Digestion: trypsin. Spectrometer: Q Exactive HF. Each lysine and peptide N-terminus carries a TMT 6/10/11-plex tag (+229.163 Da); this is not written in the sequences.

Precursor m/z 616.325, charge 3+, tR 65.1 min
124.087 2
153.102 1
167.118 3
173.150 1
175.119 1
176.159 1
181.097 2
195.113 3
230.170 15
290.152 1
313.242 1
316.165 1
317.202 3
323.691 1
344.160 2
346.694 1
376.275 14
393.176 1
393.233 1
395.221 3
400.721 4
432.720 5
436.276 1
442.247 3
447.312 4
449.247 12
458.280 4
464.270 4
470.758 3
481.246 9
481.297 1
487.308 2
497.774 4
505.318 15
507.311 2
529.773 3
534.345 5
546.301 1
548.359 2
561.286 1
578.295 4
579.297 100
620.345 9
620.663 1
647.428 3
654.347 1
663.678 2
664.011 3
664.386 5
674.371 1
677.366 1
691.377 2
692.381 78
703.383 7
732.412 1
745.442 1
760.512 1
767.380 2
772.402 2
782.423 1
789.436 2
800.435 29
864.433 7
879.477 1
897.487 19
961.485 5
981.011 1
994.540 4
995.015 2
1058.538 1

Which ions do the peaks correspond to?
376.275 is y1+ +K, 505.318 is y2+ +E, 620.345 is y3+ +D, 767.380 is y4+ +M(ox), 864.433 is y5+ +P, 432.720 is y5++, 961.485 is y6+ +P, 481.246 is y6++, 1058.538 is y7+ +P, 529.773 is y7++, 578.295 is y8++ +P, 317.202 is b1+ +S, 464.270 is b2+ +F, 579.297 is b3+ +D, 692.381 is b4+ +I, 789.436 is b5+ +P, 487.308 is y2-H2O+, 703.383 is y4-CH4SO+, 800.435 is y5-CH4SO+, 400.721 is y5-CH4SO++, 897.487 is y6-CH4SO+, 449.247 is y6-CH4SO++, 994.540 is y7-CH4SO+, 497.774 is y7-CH4SO++, 546.301 is y8-CH4SO++, 561.286 is b3-H2O+, 674.371 is b4-H2O+, 436.276 is a2+, 664.386 is a4+, 167.118 is internal-PP-CO, 195.113 is internal-PP, 230.170 is cleaved tag

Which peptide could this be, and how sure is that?
SFDIPPPPM(ox)DEK
ID confidence: confident, 99%

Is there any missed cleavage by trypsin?
Zero missed sites.

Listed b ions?
b1, b2, b3, b4 and b5.

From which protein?
Phosphoglycerate mutase (PGAM2, A0A9L0TKB5), residues 118 to 129.